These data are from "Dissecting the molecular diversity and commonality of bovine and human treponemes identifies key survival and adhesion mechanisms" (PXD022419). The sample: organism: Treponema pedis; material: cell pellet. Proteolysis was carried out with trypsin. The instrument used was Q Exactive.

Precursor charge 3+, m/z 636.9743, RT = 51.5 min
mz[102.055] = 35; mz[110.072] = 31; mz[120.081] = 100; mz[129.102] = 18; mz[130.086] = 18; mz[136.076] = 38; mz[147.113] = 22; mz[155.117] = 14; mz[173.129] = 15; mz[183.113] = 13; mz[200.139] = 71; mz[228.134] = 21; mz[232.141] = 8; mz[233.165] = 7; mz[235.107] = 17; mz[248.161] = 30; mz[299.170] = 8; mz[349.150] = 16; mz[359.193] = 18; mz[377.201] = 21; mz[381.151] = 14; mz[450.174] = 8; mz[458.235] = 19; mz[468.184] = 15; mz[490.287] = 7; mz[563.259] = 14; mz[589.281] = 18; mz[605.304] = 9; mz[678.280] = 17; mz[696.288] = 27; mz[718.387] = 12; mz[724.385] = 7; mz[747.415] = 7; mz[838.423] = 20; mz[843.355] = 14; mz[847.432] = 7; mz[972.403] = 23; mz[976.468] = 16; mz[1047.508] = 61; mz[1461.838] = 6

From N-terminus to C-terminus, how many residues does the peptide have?
Number of residues: 16.

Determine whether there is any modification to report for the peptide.
No.

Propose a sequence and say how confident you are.
ENHSIDFEVNSFIETK [99%]

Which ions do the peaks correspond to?
y1 147.113, y2 248.161, y3 377.201, y4 490.287, y6 724.385, y7 838.423, b3 381.151, b4 468.184, b6 696.288, b7 843.355, b8 972.403, y1-H2O 129.102, y1-NH3 130.086, y3-H2O 359.193, b4-H2O 450.174, b5-H2O 563.259, b6-H2O 678.280, a1 102.055, SF internal 235.107, NSF internal 349.150, imm H 110.072, imm F 120.081

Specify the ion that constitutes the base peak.
m/z: 120.081 | Ion: imm F | Description: the immonium ion of phenylalanine

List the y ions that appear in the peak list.
y1, y2, y3, y4, y6 and y7.

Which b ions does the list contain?
b3, b4, b6, b7 and b8.

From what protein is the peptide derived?
Uncharacterized protein (TPE_2137, S6A4P2, Treponema pedis), residues 201 to 216.